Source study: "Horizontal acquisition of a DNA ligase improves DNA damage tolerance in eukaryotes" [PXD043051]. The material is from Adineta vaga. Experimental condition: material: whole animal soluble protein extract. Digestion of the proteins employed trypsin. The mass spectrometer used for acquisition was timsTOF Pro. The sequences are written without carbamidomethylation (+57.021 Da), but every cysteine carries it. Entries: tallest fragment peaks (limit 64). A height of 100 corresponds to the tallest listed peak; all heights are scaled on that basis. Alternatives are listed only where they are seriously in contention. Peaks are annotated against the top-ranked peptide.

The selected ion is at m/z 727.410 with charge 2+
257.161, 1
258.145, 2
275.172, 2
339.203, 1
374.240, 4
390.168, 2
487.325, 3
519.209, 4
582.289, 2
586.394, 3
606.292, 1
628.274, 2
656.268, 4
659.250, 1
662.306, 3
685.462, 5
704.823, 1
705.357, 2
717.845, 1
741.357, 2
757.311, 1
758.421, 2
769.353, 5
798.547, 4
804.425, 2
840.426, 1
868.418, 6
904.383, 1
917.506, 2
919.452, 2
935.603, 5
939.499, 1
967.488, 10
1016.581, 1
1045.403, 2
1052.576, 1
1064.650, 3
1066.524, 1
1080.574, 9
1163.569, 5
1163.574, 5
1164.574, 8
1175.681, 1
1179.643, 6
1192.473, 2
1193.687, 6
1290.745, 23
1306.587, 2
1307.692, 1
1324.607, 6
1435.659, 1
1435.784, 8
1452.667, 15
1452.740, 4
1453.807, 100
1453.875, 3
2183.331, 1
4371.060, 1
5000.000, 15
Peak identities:
y2+: 275.172
y3+: 374.240
y4+: 487.325
y5+: 586.394
y6+: 685.462
y7+: 798.547
y8+: 935.603
y9+: 1064.650
y10+: 1193.687
y11+: 1290.745
b3+: 390.168
b4+: 519.209
b5+: 656.268
b6+: 769.353
b7+: 868.418
b8+: 967.488
b9+: 1080.574
b10+: 1179.643
b11+: 1307.692
y2-H2O+: 257.161
y2-NH3+: 258.145
y10-H2O+: 1175.681
a5+: 628.274
a6+: 741.357
a7+: 840.426
a8+: 939.499
a9+: 1052.576
precursor+: 1453.807
internal PEEHL: 606.292
internal PEEHLV: 705.357
First choice: YPEEHLVVIVQK - 99%
Mods: none | Calculated mass: 1452.7977 Da | Explained intensity: 69% | Bonds covered: 11 of 11 | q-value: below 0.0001 | Observed mass: 1452.805 Da | Order not fixed by the main ion series: none